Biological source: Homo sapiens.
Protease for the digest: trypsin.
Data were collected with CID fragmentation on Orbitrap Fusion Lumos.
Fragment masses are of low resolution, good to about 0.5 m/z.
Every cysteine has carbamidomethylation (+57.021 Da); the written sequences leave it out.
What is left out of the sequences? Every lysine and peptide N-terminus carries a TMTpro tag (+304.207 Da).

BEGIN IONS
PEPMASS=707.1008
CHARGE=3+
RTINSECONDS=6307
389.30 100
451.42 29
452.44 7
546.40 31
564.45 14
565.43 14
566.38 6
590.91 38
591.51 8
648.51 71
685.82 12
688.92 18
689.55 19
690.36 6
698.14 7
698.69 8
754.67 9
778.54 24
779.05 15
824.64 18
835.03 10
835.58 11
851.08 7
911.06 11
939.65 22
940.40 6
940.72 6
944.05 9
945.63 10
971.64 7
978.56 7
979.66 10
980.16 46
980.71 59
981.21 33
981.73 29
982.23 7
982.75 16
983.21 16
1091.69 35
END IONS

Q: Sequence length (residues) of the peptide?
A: Residues: 10.

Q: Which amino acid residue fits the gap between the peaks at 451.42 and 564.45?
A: The step is 113.03; leucine or isoleucine (L/I) has residue mass 113.08 and matches it.

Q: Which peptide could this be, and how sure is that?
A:
* NTKLDDLFLK (98%)

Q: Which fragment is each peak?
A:
y1: 451.42
y1 isotope: 452.44
y2-H2O: 546.40
y2: 564.45
b5(2+): 590.91
b6(2+): 648.51
b8(2+): 778.54
y4: 824.64
b9(2+): 835.03
y9(2+): 851.08
y5: 939.65

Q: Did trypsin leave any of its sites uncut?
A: Number missed: 1, directly after K3.

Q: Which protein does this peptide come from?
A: Leucine-rich PPR motif-containing protein, mitochondrial (LRPPRC, P42704), residues 1348 to 1357.